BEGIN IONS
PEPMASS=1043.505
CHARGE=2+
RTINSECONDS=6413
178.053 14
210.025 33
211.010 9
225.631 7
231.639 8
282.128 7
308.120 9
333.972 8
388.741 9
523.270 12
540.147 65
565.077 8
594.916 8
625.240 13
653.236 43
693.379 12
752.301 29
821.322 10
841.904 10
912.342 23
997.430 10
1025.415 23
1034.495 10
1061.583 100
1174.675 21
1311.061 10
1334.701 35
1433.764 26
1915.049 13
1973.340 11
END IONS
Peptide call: C[Pyro-carbamidomethyl]HSGDIVC[Carbamidomethyl]LPTGIAVGHGPR, probability 35%
What each peak is: [(523.270, "y5"), (540.147, "b5"), (625.240, "a6"), (653.236, "b6"), (693.379, "y7"), (752.301, "b7"), (912.342, "b8"), (1025.415, "b9"), (1034.495, "parent-H2O++"), (1061.583, "y11"), (1174.675, "y12"), (1334.701, "y13"), (1433.764, "y14")]

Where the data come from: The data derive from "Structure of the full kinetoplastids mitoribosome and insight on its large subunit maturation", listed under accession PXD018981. Species listed for the study: Leishmania tarentolae and Trypanosoma cruzi cruzi. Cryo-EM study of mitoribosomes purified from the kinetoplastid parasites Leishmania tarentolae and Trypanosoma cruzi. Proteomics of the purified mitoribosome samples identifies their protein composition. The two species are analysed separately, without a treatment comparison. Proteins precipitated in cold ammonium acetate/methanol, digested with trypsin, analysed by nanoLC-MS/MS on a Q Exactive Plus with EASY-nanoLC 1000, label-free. Digestion enzyme: trypsin.